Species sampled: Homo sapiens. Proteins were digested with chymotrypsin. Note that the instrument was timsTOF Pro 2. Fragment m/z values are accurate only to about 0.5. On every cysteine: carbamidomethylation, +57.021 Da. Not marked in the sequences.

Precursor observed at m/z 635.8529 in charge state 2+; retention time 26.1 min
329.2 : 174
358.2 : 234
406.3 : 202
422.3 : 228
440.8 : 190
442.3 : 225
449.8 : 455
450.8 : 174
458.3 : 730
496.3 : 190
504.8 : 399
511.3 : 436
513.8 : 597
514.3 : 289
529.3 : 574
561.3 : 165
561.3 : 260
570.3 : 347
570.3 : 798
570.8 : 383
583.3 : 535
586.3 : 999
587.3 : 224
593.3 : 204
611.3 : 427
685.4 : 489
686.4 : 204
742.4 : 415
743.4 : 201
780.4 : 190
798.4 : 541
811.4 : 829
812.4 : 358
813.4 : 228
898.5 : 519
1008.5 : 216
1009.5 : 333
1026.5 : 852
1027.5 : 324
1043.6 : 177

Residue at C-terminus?
Residue: leucine or isoleucine (L/I).

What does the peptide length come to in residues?
The peptide has 12 residues.

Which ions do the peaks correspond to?
b6 (586.3), b10 (1026.5), b8 (811.4), b11^2 or y5-H2O (570.3), b4 (458.3), b10^2 (513.8), b5 (529.3), b9 (898.5), y6 (685.4), b9^2 (449.8), b5-H2O (511.3), y7 (742.4), b8 13C (812.4), b10 13C (1027.5), y8 (813.4), y4-H2O (442.3), b6 13C (587.3), b10-H2O (1008.5), y6 13C (686.4), b8^2 (406.3), y7 13C (743.4), a3 (329.2)

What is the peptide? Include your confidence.
DLKTAGPQSQLL (confidence 99%)

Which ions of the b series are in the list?
b4, b5, b6, b8, b9 and b10.

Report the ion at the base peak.
The signal at m/z 586.3 is annotated b6: the first 6 residues (DLKTAG), charge 1+.

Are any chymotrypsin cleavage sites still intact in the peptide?
Cleavage did not occur after L2 and L11; the total is 2.